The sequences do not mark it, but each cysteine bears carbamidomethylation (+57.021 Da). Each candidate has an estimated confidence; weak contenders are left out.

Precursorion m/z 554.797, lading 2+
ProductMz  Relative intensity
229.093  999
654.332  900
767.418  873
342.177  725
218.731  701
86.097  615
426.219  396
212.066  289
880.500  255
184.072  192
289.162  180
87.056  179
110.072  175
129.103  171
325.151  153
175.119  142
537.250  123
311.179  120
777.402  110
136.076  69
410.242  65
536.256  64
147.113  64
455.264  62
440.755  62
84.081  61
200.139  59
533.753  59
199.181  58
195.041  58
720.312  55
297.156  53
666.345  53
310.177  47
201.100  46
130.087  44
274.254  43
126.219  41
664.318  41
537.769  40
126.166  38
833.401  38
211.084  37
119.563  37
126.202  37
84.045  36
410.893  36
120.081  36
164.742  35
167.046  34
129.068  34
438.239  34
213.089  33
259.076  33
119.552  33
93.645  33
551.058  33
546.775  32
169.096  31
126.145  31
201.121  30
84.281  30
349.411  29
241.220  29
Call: NNLLVEHGGR
How sure: confident
Close rivals: none found
Theoretical neutral mass: 1107.5785 Da
Intensity explained: 68%
Cleavages seen: 6 of 9
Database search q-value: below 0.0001
Protein match: BcDNA.GH08860 (Tps1, Q9Y119)
Species: Drosophila melanogaster
Precursor neutral mass: 1107.579 Da
Residues the ladder does not order: V5-E6
Annotation: [(229.093, "b2"), (654.332, "y6"), (767.418, "y7"), (342.177, "b3"), (86.097, "immonium L/I"), (426.219, "y4"), (212.066, "b2-NH3"), (880.500, "y8"), (289.162, "y3"), (87.056, "a1"), (110.072, "immonium H"), (325.151, "b3-NH3"), (175.119, "y1"), (537.250, "y5-H2O"), (455.264, "b4"), (440.755, "y8²⁺"), (666.345, "b6-NH3"), (201.100, "a2"), (211.084, "b2-H2O"), (84.045, "immonium E-H2O"), (438.239, "b4-NH3")]

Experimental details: The sample was taken from Drosophila melanogaster. The sample: material: flight muscle. Protease: trypsin. Instrument = Q Exactive HF; fragmentation = HCD.